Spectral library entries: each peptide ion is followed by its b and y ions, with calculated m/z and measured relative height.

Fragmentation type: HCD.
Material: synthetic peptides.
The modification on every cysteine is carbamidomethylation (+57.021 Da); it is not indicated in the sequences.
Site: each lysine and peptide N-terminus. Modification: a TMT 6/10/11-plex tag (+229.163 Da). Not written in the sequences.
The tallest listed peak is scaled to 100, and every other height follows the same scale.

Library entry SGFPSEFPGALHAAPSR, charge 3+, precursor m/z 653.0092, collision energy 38
{175.119, 14.0} y1+;{317.202, 8.0} b1+;{319.672, 27.0} y6++;{359.204, 21.0} y3+;{374.224, 14.0} b2+
{376.214, 5.0} y7++;{411.733, 3.0} y8++;{430.241, 32.0} y4+;{440.243, 7.0} y9++;{488.770, 29.0} y10++
{501.278, 65.0} y5+;{521.292, 100.0} b3+;{562.304, 3.0} y11++;{618.345, 14.0} b4+;{638.337, 55.0} y6+
{705.377, 25.0} b5+;{751.421, 14.0} y7+;{764.393, 1.0} b13++;{822.458, 7.0} y8+;{834.419, 78.0} b6+
{879.480, 25.0} y9+;{976.532, 61.0} y10+;{981.488, 25.0} b7+;{1123.601, 5.0} y11+;{1135.562, 3.0} b9+
{1206.599, 7.0} b10+;{1319.683, 4.0} b11+;{1436.728, 2.0} y14+

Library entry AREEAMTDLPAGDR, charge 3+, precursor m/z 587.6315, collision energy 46
{175.119, 93.0} y1+;{229.158, 13.0} b2++;{258.132, 9.0} y5++;{290.146, 3.0} y2+;{293.679, 8.0} b3++
{301.207, 9.0} b1+;{314.674, 1.0} y6++;{347.167, 13.0} y3+;{358.200, 34.0} b4++;{393.719, 14.0} b5++
{418.204, 29.0} y4+;{457.308, 3.0} b2+;{459.239, 13.0} b6++;{509.763, 10.0} b7++;{515.257, 66.0} y5+
{567.277, 100.0} b8++;{586.351, 2.0} b3+;{623.819, 4.0} b9++;{628.341, 52.0} y6+;{715.394, 12.0} b4+
{743.368, 7.0} y7+;{786.431, 9.0} b5+;{844.416, 7.0} y8+;{917.471, 4.0} b6+;{1018.519, 3.0} b7+
{1046.494, 3.0} y10+;{1133.546, 23.0} b8+;{1175.536, 1.0} y11+;{1304.579, 1.0} y12+

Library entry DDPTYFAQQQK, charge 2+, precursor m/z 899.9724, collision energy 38
{345.197, 30.0} b1+;{376.276, 21.0} y1+;{460.224, 100.0} b2+;{504.334, 12.0} y2+;{557.277, 2.0} b3+
{632.393, 8.0} y3+;{658.325, 6.0} b4+;{760.451, 5.0} y4+;{821.388, 7.0} b5+;{831.489, 6.0} y5+
{968.456, 5.0} b6+;{978.557, 4.0} y6+;{1039.493, 3.0} b7+;{1141.620, 2.0} y7+;{1167.552, 2.0} b8+
{1339.721, 3.0} y9+

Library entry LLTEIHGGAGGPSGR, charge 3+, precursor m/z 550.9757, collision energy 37
{175.119, 13.0} y1+;{232.140, 2.0} y2+;{343.254, 12.0} b1+;{416.225, 4.0} y4+;{426.707, 34.0} y10++
{456.338, 10.0} b2+;{468.789, 9.0} b6++;{473.247, 4.0} y5+;{483.249, 2.0} y11++;{497.300, 9.0} b7++
{525.811, 9.0} b8++;{530.268, 15.0} y6+;{557.386, 13.0} b3+;{561.329, 5.0} b9++;{589.840, 3.0} b10++
{601.305, 8.0} y7+;{618.351, 6.0} b11++;{654.836, 1.0} y14++;{658.327, 25.0} y8+;{686.429, 91.0} b4+
{715.348, 100.0} y9+;{799.513, 43.0} b5+;{852.407, 15.0} y10+;{965.491, 2.0} y11+

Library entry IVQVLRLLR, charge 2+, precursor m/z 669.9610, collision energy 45
{175.119, 73.0} y1+;{288.203, 13.0} y2+;{343.254, 100.0} b1+;{401.287, 18.0} y3+;{442.323, 52.0} b2+
{469.821, 20.0} b6++;{570.381, 83.0} b3+;{582.905, 4.0} b8++;{669.450, 56.0} b4+;{769.541, 4.0} y6+
{782.534, 27.0} b5+;{897.599, 8.0} y7+;{938.635, 10.0} b6+;{996.668, 9.0} y8+

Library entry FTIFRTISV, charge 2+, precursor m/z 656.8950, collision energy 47
{118.086, 10.0} y1+;{205.118, 23.0} y2+;{377.239, 51.0} b1+;{447.774, 17.0} b5++;{478.286, 100.0} b2+
{498.297, 3.0} b6++;{575.351, 7.0} y5+;{591.370, 88.0} b3+;{598.355, 3.0} b8++;{722.420, 9.0} y6+
{738.439, 36.0} b4+;{835.504, 3.0} y7+;{936.551, 7.0} y8+

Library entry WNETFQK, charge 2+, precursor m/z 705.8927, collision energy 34
{376.276, 69.0} y1+;{416.250, 69.0} b1+;{504.334, 58.0} y2+;{530.292, 35.0} b2+;{651.403, 59.0} y3+
{659.335, 71.0} b3+;{752.450, 72.0} y4+;{760.383, 51.0} b4+;{881.493, 35.0} y5+;{907.451, 43.0} b5+
{995.536, 100.0} y6+;{1035.510, 48.0} b6+

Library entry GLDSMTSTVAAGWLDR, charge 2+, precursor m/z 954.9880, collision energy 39
{175.119, 100.0} y1+;{287.192, 37.0} b1+;{290.146, 7.0} y2+;{400.276, 20.0} b2+;{403.230, 6.0} y3+
{515.303, 98.0} b3+;{589.309, 4.0} y4+;{602.335, 23.0} b4+;{646.331, 10.0} y5+;{717.368, 8.0} y6+
{733.375, 17.0} b5+;{788.405, 10.0} y7+;{834.423, 9.0} b6+;{887.473, 6.0} y8+;{921.455, 8.0} b7+
{988.521, 5.0} y9+;{1022.503, 12.0} b8+;{1075.553, 8.0} y10+;{1121.571, 9.0} b9+;{1176.601, 8.0} y11+
{1192.608, 9.0} b10+;{1263.645, 5.0} b11+;{1307.641, 5.0} y12+;{1320.667, 5.0} b12+;{1394.673, 20.0} y13+
{1509.700, 4.0} y14+;{1734.857, 2.0} b15+

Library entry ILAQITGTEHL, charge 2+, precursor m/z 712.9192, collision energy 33
{132.102, 5.3} y1+;{269.161, 100.0} y2+;{343.254, 42.1} b1+;{398.203, 10.5} y3+;{456.338, 21.1} b2+
{527.375, 15.8} b3+;{556.273, 15.8} y5+;{647.372, 84.2} b10++;{655.434, 63.1} b4+;{657.320, 10.5} y6+
{768.518, 42.1} b5+;{869.566, 21.1} b6+;{926.587, 15.8} b7+;{1027.635, 21.1} b8+;{1156.677, 52.6} b9+

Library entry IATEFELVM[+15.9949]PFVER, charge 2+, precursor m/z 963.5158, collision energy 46
{175.119, 100.0} y1+;{304.162, 13.0} y2+;{343.254, 100.0} b1+;{403.230, 10.0} y3+;{414.291, 68.0} b2+
{515.339, 36.0} b3+;{550.298, 4.0} y4+;{644.382, 77.0} b4+;{647.351, 37.0} y5+;{791.450, 37.0} b5+
{920.493, 71.0} b6+;{1033.577, 21.0} b7+;{1132.645, 3.0} b8+